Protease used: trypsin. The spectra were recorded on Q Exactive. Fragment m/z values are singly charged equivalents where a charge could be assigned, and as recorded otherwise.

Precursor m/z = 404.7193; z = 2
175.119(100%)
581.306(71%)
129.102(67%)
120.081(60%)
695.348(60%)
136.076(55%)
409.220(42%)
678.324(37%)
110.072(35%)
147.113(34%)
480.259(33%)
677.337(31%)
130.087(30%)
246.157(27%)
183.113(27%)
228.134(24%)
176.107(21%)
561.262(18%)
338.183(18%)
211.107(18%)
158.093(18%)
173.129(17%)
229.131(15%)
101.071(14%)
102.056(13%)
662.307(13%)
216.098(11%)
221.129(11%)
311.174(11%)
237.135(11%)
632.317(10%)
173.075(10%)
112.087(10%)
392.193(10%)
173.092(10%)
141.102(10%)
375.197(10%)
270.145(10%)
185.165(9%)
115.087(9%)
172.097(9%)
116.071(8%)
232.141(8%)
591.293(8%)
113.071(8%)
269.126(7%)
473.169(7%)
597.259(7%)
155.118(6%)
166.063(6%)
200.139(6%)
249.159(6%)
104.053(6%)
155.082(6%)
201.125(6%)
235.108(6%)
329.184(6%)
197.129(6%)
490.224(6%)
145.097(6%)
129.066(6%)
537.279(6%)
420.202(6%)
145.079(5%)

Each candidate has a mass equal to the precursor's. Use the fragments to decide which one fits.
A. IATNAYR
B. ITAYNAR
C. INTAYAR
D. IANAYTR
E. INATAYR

C

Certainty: 0.99
Ion assignments: y1 = 175.119, y5 = 581.306, y6 = 695.348, immonium Y = 136.076, y3 = 409.220, y6-NH3 = 678.324, y4 = 480.259, y6-H2O = 677.337, y2 = 246.157, b2 = 228.134, b2-NH3 = 211.107, y1-NH3 = 158.093, y2-NH3 = 229.131, NT internal = 216.098, b3-H2O = 311.174, immonium R-NH3 = 112.087, y3-NH3 = 392.193, TA internal = 173.092, a2 = 200.139, TA-H2O internal = 155.082, AY internal = 235.108, b3 = 329.184, TA-CO internal = 145.097